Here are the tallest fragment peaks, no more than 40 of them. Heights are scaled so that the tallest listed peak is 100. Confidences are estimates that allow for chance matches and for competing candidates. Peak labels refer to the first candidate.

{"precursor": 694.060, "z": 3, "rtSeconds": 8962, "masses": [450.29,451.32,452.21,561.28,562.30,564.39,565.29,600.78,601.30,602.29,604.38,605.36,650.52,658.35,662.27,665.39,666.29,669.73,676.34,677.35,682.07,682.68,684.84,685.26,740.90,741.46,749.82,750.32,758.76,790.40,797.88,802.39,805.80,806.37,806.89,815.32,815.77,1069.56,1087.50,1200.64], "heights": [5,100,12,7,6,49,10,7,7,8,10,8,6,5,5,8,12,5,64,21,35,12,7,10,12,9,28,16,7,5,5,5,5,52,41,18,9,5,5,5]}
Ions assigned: 451.32 -> y1 +K[+304.2071], 564.39 -> y2 +L, 665.39 -> y3 +T, 604.38 -> y8++, 802.39 -> b7, 1087.50 -> b10 +ATI, 1200.64 -> b11 +L, 600.78 -> b11++, 815.32 -> b15++, 1069.56 -> b10-H2O, 749.82 -> b14-H2O++, 806.37 -> b15-H2O++, 452.21 -> y1 13C, 565.29 -> y2 13C
Rank 1: TLTEDEIATILQSTLK[+304.2071] (high)
Modified residues: a TMTpro tag on K16
Calculated mass: 2079.1636 Da
Share of listed intensity explained: 49%

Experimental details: This one is from Homo sapiens. Recorded for this sample: strain: Ramos; material: cells; extract: streptavidin enrichment of probe-labelled proteins (protein-directed ABPP); method: TMT multiplex, MS3, Orbitrap; multiplexed conditions: DMSO or competitors FWG-1A, FWG-1B, FWG-2A, FWG-2B (50 µM, 3 h) followed by alkyne probes FWG-3A, FWG-3B, FWG-4A, FWG-4B (10 µM, 1 h); fraction: 07. Cleaved with trypsin. Frag. method: CID. Expect fragment mass errors of up to 0.5 m/z.